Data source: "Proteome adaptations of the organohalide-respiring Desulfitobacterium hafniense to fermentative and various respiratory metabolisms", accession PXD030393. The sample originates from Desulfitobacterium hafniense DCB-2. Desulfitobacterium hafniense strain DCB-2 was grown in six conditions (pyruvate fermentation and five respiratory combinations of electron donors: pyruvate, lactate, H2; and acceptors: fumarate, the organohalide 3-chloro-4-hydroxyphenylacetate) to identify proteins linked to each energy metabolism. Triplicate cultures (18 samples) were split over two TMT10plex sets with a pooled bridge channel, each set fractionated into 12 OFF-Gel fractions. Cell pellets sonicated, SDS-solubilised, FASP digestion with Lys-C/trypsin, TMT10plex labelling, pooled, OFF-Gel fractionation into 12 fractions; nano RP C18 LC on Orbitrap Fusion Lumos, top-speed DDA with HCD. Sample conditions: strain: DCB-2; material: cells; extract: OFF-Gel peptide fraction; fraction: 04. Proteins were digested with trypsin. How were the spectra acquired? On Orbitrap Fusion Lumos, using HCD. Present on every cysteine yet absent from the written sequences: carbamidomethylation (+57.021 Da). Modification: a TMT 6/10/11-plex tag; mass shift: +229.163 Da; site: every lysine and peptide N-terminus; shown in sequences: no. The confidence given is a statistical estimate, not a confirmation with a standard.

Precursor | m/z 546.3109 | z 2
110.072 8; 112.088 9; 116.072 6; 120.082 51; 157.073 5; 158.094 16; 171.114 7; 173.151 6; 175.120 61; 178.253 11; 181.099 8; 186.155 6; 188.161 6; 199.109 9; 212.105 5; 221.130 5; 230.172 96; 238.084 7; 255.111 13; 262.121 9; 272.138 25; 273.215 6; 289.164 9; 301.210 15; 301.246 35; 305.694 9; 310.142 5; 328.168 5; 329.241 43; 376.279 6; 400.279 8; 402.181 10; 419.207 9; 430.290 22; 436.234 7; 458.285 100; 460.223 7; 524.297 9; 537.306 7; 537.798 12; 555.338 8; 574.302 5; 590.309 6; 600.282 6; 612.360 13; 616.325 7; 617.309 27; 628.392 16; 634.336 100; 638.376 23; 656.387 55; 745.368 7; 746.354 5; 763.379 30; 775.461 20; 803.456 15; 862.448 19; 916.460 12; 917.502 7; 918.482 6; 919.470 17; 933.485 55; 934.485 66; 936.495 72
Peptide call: VEPTFNR 0.99
Modifications: only the fixed ones; Elemental formula: C46[13C]4H79N12[15N]O14; Theoretical neutral mass: 1090.5974 Da; Intensity explained: 67%; Backbone bonds with an ion: 6 of 6; Protein's organism: Desulfitobacterium hafniense; Neutral mass: 1090.607 Da; Order not fixed by the main ion series: none
Peak annotations: 634.336 is y5+ | 458.285 is b2+ | 230.172 is tag ion | 175.120 is y1+ | 656.387 is b4+ | 120.082 is imm. F | 329.241 is b1+ | 301.246 is a1+ | 763.379 is y6+ | 617.309 is y5-NH3+ | 272.138 is y2-NH3+ | 638.376 is b4-H2O+ | 430.290 is a2+ | 775.461 is a5+ | 628.392 is a4+ | 158.094 is y1-NH3+ | 803.456 is b5+ | 537.798 is precursor-NH3++ | 419.207 is y3-NH3+ | 289.164 is y2+ | 199.109 is internal PT | 262.121 is internal FN | 112.088 is imm. R-NH3 | 555.338 is b3+ | 181.099 is internal PT-H2O | 537.306 is precursor-H2O++ | 745.368 is y6-H2O+ | 436.234 is y3+ | 917.502 is b6+ | 171.114 is internal PT-CO | 460.223 is internal PTFN | 616.325 is y5-H2O+ | 746.354 is y6-NH3+